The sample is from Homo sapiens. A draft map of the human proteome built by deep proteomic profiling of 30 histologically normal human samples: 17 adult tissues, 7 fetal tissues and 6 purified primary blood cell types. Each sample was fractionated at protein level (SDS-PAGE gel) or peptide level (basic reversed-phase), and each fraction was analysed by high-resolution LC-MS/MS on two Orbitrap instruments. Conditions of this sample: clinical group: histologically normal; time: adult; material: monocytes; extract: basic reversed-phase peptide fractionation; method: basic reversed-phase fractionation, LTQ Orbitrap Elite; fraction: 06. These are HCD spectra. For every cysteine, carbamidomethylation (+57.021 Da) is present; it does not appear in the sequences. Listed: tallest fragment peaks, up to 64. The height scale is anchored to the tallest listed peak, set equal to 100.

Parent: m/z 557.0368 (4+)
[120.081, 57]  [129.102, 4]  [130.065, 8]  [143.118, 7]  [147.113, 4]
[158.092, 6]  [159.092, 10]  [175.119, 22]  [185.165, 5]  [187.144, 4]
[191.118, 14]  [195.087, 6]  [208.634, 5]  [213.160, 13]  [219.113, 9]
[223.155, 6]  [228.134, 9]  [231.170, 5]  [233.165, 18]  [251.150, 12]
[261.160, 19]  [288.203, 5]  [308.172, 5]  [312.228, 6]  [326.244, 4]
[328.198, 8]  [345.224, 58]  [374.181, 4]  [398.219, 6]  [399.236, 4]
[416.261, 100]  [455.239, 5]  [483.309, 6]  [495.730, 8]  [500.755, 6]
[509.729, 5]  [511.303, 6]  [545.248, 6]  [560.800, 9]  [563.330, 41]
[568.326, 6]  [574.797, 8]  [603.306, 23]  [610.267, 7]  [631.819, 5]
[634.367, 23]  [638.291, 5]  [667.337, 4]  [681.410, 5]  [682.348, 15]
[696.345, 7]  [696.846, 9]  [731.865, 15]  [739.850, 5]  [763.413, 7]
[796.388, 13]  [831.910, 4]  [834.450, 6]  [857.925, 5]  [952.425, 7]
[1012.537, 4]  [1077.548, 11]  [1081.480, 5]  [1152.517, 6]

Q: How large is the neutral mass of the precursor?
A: 2224.118 Da, i.e. (m/z − 1.00728) × 4.

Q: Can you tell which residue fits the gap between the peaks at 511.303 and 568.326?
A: For a gap of 57.023, the match is glycine (G), with residue mass 57.021.

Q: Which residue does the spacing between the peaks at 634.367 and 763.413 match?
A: Gap: 129.046 | Match: glutamate (E) | Residue mass: 129.043

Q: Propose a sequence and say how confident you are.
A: IFLHGLGDTGHGWAEAFAGIR, 0.99

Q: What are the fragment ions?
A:
| m/z | ion |
|---|---|
| 120.081 | immonium F |
| 158.092 | y1-NH3 |
| 159.092 | immonium W |
| 175.119 | y1 |
| 191.118 | internal-AF-CO |
| 195.087 | internal-HG |
| 208.634 | y4^2 |
| 219.113 | internal-AF |
| 223.155 | internal-LH-CO |
| 228.134 | internal-GLG |
| 233.165 | a2 |
| 251.150 | internal-LH |
| 261.160 | b2 |
| 288.203 | y2 |
| 308.172 | internal-LHG |
| 328.198 | y3-NH3 |
| 345.224 | y3 |
| 398.219 | internal-FLH |
| 399.236 | y4-NH3 |
| 416.261 | y4 |
| 455.239 | internal-FLHG |
| 483.309 | a4 |
| 511.303 | b4 |
| 563.330 | y5 |
| 568.326 | b5 |
| 574.797 | b11^2 |
| 603.306 | b12^2 |
| 634.367 | y6 |
| 681.410 | b6 |
| 696.345 | b13^2 |
| 696.846 | b13^2 13C |
| 731.865 | b14^2 |
| 763.413 | y7 |
| 796.388 | b15^2 |
| 831.910 | b16^2 |
| 834.450 | y8 |
| 857.925 | y17^2 |
| 1077.548 | y10 |